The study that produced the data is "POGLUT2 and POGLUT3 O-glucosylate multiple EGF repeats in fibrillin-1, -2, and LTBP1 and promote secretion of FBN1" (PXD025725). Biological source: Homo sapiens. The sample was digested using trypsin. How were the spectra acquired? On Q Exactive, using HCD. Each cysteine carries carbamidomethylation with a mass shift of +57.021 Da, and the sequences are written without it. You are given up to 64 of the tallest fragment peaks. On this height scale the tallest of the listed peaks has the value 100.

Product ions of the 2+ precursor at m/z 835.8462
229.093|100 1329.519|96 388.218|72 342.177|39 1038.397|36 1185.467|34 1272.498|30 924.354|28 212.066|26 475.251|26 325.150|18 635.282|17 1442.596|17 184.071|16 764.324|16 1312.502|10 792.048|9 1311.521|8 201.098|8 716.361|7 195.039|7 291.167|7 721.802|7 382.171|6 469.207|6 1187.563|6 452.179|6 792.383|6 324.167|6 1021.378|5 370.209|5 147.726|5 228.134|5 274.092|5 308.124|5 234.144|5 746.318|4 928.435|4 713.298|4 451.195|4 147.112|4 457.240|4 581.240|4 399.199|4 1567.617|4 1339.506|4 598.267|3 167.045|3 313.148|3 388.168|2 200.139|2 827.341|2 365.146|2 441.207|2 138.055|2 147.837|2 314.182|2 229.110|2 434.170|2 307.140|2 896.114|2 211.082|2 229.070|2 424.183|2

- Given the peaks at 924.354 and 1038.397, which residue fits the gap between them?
  Gap 114.043: asparagine (N), residue mass 114.043.

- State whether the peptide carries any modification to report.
  Negative.

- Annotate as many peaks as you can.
  y1 = 147.112, y2 = 234.144, y3 = 291.167, y4 = 388.218, y5 = 475.251, y6 = 635.282, y7 = 764.324, y8 = 924.354, y9 = 1038.397, y10 = 1185.467, y11 = 1272.498, y12 = 1329.519, y13 = 1442.596, y13++ = 721.802, b2 = 229.093, b3 = 342.177, b4 = 399.199, y4-H2O = 370.209, y5-H2O = 457.240, y7-H2O = 746.318, y9-NH3 = 1021.378, y12-NH3 = 1312.502, y13-NH3++ = 713.298, b2-H2O = 211.082, b2-NH3 = 212.066, b3-H2O = 324.167, b3-NH3 = 325.150, b4-NH3 = 382.171, b5-NH3 = 469.207, a2 = 201.098, a3 = 314.182, precursor-NH3++ = 827.341, int(NL-CO) = 200.139, int(NL) = 228.134

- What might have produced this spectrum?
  {"NNLGSFNCECSPGSK": "99%"}

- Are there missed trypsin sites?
  None present.